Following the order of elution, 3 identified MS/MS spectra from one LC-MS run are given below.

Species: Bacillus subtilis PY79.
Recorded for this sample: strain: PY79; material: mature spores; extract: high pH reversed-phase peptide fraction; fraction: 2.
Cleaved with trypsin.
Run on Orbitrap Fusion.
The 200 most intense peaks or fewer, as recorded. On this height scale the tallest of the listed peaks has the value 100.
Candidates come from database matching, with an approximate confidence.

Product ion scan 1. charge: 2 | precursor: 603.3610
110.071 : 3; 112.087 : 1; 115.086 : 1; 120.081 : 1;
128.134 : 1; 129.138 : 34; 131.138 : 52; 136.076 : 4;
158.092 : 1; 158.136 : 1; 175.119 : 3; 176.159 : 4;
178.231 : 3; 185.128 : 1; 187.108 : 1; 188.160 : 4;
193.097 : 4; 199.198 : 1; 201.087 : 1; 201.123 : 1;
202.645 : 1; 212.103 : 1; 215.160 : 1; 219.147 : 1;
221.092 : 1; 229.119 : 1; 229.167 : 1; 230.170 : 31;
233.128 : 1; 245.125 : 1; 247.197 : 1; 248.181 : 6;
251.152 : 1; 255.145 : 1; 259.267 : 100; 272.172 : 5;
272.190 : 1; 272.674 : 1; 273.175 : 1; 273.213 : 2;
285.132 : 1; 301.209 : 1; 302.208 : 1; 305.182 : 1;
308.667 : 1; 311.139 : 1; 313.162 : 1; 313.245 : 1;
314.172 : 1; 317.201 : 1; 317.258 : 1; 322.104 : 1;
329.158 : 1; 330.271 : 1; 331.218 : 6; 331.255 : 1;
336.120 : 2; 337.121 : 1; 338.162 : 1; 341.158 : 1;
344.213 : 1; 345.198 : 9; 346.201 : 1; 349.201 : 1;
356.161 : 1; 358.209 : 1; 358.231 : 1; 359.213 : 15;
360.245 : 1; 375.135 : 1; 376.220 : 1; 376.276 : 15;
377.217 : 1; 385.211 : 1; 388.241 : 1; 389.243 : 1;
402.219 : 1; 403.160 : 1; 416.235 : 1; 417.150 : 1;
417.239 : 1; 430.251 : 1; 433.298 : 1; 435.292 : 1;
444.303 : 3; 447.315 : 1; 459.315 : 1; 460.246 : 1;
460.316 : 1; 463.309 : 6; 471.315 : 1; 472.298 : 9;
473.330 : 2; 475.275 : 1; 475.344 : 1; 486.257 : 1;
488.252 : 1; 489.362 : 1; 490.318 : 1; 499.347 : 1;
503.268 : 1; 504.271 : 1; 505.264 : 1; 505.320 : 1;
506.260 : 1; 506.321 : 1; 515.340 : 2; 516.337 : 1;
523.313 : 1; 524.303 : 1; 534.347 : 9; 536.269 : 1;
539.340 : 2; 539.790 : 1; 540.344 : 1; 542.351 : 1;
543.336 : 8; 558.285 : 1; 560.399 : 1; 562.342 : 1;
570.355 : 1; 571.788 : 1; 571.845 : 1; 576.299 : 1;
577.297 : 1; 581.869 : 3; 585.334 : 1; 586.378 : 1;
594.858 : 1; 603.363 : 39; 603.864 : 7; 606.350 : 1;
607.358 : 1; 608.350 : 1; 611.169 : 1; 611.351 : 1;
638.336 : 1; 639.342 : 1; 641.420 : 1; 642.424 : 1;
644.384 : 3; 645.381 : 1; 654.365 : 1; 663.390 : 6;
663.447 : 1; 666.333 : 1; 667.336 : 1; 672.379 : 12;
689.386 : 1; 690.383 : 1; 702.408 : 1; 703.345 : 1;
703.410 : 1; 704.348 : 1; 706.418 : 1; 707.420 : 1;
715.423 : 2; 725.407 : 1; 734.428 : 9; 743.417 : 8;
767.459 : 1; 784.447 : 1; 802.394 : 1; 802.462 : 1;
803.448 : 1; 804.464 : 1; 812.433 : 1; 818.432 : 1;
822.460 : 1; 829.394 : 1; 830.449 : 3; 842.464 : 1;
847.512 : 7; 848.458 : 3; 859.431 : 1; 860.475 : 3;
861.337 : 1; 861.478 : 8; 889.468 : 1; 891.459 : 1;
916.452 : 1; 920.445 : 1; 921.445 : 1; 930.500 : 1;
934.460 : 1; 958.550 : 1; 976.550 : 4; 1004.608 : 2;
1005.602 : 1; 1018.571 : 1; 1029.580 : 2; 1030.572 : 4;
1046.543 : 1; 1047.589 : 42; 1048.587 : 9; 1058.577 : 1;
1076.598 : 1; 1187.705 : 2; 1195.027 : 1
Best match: [TMT6plex]-ELAEASK[TMT6plex]
Match probability: 0.99
Explained intensity: 48%; Protein: Peptide methionine sulfoxide reductase MsrA (msrA, P54154); Residues whose order the peaks leave open: none
Peak identities: 376.276 y1, 463.309 y2, 534.347 y3, 663.390 y4, 734.428 y5, 847.512 y6, 359.213 b1, 472.298 b2, 543.336 b3, 672.379 b4, 743.417 b5, 830.449 b6, 516.337 y3-H2O, 645.381 y4-H2O, 654.365 b4-H2O, 725.407 b5-H2O, 812.433 b6-H2O, 331.218 a1, 444.303 a2, 515.340 a3, 644.384 a4, 715.423 a5, 603.363 parent 2+, 314.172 LAE internal, 385.211 LAEA internal, 230.170 intact tag, 128.134 tag reporter, 129.138 tag reporter, 131.138 tag reporter, 603.864 parent 2+ isotope

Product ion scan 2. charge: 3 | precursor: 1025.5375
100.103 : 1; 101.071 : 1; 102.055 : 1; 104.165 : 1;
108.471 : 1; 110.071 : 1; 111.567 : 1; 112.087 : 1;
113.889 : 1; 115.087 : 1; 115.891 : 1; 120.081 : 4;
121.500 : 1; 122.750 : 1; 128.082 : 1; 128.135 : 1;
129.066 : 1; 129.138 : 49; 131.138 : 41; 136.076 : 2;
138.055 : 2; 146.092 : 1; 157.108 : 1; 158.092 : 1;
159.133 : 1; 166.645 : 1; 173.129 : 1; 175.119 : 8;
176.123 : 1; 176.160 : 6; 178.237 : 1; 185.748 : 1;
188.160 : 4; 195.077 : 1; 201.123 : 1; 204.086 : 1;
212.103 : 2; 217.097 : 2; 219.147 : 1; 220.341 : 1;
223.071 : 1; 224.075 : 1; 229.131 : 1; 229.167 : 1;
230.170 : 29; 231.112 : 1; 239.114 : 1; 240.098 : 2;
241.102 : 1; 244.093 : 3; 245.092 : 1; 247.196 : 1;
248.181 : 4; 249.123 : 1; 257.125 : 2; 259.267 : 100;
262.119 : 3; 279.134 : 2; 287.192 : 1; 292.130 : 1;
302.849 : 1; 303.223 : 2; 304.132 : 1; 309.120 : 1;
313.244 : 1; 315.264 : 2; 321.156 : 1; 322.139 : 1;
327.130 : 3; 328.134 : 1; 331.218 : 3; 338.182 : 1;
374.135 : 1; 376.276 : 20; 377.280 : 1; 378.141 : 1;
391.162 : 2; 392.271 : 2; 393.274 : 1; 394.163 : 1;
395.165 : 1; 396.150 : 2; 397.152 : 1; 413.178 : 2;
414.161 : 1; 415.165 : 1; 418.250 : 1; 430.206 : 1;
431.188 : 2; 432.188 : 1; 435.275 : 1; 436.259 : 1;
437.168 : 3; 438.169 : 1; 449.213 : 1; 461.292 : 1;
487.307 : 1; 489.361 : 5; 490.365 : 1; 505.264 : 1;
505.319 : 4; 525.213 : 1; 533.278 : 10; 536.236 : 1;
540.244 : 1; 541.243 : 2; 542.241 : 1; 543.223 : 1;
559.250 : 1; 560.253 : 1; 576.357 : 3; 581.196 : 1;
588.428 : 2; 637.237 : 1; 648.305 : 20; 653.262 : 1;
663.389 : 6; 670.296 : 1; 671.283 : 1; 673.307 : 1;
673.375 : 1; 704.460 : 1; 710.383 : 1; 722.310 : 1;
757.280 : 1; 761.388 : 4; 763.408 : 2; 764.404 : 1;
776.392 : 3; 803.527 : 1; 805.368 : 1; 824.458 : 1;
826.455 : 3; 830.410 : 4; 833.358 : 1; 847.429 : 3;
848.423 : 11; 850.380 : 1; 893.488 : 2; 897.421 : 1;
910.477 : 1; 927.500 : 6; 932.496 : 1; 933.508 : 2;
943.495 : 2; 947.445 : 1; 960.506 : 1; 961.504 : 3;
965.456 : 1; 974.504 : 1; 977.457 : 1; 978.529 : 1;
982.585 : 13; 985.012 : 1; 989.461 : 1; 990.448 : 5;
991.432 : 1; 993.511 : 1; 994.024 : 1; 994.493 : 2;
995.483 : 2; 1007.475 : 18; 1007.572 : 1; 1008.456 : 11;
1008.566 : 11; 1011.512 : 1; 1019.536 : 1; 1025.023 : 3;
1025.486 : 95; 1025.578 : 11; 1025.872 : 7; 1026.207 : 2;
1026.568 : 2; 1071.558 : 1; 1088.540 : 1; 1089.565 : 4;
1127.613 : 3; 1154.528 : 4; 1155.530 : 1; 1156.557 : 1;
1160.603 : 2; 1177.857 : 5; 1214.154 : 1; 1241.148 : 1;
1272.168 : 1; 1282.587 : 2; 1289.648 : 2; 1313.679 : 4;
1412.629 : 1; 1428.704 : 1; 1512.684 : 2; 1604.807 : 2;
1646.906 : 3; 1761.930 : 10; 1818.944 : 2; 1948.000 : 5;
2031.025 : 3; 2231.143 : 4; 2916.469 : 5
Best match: [TMT6plex]-TSDDISIQAEK[TMT6plex]DGETVTYSAEK[TMT6plex]
Match probability: 0.99
Explained intensity: 40%; Protein: Dihydrolipoyl dehydrogenase (bfmBC, P54533); Residues whose order the peaks leave open: T15-V16
Peak identities: 376.276 y1, 505.319 y2, 576.357 y3, 663.389 y4, 826.455 y5, 927.500 y6, 1127.613 y8, 1313.679 y10, 1428.704 y11, 893.488 y12 2+, 1214.154 y18 2+, 331.218 b1, 418.250 b2, 533.278 b3, 648.305 b4, 761.388 b5, 848.423 b6, 961.504 b7, 1089.565 b8, 1160.603 b9, 1289.648 b10, 1646.906 b11, 1761.930 b12, 1818.944 b13, 1948.000 b14, 974.504 b14 2+, 487.307 y2-H2O, 910.477 y6-NH3, 1008.566 y7-H2O, 985.012 y14-NH3 2+, 830.410 b6-H2O, 943.495 b7-H2O, 1071.558 b8-H2O, 2031.025 b15-H2O, 2231.143 b17-H2O, 303.223 a1, 933.508 a7, 1019.536 parent-H2O 3+, 304.132 YSA-H2O internal, 322.139 YSA internal, 673.375 AEK[TMT6plex]D internal, 101.071 immonium Q, 102.055 immonium E, 136.076 immonium Y, 230.170 intact tag, 128.135 tag reporter, 129.138 tag reporter, 131.138 tag reporter, 377.280 y1 isotope

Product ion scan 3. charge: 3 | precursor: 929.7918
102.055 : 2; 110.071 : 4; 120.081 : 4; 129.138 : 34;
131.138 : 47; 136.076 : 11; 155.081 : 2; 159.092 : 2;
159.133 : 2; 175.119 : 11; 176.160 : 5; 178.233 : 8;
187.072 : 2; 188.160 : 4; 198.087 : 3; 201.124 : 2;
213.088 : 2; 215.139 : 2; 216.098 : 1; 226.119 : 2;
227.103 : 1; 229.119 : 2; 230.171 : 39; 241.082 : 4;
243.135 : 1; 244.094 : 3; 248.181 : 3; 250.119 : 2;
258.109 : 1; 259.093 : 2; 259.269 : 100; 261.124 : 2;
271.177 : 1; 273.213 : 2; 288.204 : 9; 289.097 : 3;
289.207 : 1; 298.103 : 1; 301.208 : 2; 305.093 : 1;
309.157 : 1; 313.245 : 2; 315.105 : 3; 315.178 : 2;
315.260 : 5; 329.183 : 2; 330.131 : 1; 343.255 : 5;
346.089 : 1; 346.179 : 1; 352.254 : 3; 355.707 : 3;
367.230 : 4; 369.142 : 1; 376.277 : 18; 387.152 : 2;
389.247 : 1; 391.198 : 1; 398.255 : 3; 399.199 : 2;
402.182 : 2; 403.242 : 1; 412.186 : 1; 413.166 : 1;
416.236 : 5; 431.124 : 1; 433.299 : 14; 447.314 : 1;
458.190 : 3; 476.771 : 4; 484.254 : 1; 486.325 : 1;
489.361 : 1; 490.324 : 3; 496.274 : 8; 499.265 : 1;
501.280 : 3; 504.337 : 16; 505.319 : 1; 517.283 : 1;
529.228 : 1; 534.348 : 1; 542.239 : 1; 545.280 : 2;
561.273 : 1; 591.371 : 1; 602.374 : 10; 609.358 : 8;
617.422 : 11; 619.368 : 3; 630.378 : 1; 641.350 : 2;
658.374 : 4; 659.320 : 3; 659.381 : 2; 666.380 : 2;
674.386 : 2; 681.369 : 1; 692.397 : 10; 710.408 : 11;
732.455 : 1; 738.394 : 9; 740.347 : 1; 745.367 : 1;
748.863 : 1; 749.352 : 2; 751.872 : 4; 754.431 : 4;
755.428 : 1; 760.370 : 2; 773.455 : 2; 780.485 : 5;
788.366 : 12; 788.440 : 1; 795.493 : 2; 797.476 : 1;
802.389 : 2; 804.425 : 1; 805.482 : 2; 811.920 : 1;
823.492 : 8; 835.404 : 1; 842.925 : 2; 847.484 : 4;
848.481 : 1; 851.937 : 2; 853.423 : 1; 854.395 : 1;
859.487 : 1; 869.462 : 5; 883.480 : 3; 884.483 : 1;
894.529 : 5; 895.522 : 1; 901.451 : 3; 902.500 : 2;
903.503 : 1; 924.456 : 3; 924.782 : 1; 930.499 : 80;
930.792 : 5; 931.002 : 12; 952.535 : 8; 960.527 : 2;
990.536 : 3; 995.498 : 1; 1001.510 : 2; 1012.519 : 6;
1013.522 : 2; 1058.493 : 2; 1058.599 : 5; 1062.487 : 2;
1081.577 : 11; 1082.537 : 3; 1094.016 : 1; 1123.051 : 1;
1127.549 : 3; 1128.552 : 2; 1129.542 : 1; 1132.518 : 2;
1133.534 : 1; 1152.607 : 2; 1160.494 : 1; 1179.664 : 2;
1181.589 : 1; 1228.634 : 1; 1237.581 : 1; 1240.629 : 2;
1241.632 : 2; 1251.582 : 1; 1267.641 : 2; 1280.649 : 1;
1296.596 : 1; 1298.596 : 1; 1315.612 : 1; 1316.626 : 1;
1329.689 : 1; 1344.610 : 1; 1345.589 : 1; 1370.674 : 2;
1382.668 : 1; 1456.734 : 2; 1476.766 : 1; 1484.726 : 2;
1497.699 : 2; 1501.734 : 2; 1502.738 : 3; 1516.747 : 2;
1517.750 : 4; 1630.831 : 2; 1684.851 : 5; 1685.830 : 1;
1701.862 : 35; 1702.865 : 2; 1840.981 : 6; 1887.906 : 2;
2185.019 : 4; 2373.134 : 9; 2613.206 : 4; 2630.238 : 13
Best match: [TMT6plex]-ADENEIC[Carbamidomethyl]AYFTADREVAVSELR
Match probability: 0.90
Explained intensity: 23%; Protein: Surfactin synthase subunit 2 (srfAB, Q04747); Residues whose order the peaks leave open: C7-A8, Y9-D13, V18-E20
Peak identities: 175.119 y1, 288.204 y2, 674.386 y6, 773.455 y7, 902.500 y8, 1058.599 y9, 301.208 b1, 416.236 b2, 545.280 b3, 659.320 b4, 788.366 b5, 901.451 b6, 1132.518 b8, 2185.019 b17, 271.177 y2-NH3, 329.183 y6-NH3 2+, 273.213 a1, 517.283 a3, 760.370 a5, 102.055 immonium E, 120.081 immonium F, 136.076 immonium Y, 230.171 intact tag, 129.138 tag reporter, 131.138 tag reporter, 289.207 y2 isotope, 903.503 y8 isotope